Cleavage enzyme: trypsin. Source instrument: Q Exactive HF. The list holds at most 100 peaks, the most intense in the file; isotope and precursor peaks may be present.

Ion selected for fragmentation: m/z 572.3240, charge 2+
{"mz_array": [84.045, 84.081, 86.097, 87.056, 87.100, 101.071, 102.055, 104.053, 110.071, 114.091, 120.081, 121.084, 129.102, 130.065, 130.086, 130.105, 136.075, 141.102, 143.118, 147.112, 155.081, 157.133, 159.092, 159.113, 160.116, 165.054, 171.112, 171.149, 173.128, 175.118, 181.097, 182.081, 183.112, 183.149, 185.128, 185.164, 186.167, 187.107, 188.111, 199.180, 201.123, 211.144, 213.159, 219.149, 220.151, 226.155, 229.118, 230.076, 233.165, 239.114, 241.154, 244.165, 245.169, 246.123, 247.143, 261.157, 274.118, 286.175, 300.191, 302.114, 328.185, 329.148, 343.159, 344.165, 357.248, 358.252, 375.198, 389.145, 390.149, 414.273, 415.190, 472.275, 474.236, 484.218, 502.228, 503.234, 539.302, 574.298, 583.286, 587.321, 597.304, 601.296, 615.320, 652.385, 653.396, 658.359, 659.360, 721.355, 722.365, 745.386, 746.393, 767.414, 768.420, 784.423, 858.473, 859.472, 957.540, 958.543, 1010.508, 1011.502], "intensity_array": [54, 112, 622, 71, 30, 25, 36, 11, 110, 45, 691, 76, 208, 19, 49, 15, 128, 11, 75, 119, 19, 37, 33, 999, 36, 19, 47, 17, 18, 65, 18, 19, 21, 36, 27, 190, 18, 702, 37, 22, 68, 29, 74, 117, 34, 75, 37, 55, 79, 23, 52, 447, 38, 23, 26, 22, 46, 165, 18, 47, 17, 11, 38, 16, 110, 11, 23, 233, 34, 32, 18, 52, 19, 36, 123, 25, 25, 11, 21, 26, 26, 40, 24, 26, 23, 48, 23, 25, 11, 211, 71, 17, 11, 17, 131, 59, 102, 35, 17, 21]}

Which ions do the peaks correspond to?
immonium K-NH3 at 84.08; immonium L/I at 86.10; immonium L/I iso1 at 87.10; y1-H2O at 129.10; y1-NH3 at 130.09; y1-H2O iso1 at 130.11; y1 at 147.11; immonium W at 159.09; a2 at 159.11; a2 iso1 at 160.12; internal-LS-CO at 173.13; internal-LS-H2O at 183.11; internal-LP-CO at 183.15; internal-VL-CO at 185.16; internal-VL-CO iso1 at 186.17; b2 at 187.11; b2 iso1 at 188.11; internal-LS at 201.12; internal-LP at 211.14; internal-VL at 213.16; y2-H2O at 226.16; internal-DL at 229.12; y2 at 244.17; y2 iso1 at 245.17; internal-SW-CO at 246.12; internal-SW at 274.12; b3 at 286.18; internal-VLS at 300.19; internal-WD at 302.11; y3 at 357.25; y3 iso1 at 358.25; internal-SWD at 389.15; internal-SWD iso1 at 390.15; y4 at 472.28; internal-LSWD at 502.23; internal-LSWD iso1 at 503.23; y5 at 658.36; y5 iso1 at 659.36; y6 at 745.39; y6 iso1 at 746.39; y7 at 858.47; y7 iso1 at 859.47; y8 at 957.54; y8 iso1 at 958.54

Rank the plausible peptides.
SVVLSWDLPK (0.99)

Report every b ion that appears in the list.
b2 and b3.